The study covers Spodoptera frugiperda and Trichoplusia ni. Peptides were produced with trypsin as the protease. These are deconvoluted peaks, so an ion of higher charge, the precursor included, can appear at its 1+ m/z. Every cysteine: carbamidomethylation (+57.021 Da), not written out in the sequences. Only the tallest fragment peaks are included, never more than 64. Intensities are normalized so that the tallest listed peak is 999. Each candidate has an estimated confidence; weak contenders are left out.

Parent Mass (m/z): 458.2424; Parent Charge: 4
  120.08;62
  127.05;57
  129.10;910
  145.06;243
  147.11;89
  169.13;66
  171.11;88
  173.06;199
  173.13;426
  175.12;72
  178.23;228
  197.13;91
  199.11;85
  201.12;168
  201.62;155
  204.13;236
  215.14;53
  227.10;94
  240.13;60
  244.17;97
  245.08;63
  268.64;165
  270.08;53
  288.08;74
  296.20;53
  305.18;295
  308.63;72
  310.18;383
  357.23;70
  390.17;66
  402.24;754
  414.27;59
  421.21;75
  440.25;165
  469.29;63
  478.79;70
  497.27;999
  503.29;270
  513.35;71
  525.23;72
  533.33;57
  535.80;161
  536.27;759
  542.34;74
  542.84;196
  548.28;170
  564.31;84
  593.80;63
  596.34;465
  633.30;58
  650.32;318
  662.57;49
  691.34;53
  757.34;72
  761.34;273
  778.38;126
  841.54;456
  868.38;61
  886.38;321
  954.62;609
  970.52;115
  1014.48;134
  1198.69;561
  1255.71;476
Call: TVKPVDKSDDEITPTGK
Reliability: 0.90
Monoisotopic mass: 1828.9418 Da | Precursor mass error: -0.7 ppm | Explained intensity: 26% | Backbone bonds with an ion: 7 of 16 | Observed mass: 1828.940 Da | Order not shown by the fragments: T1-V2, K3-D9, D10-I12
Ions assigned: y1-H2O (129.10), y1 (147.11), a2 (173.13), b2 (201.12), y4²⁺ (201.62), y2 (204.13), y3 (305.18), y4 (402.24), y5 (503.29), b9 (970.52)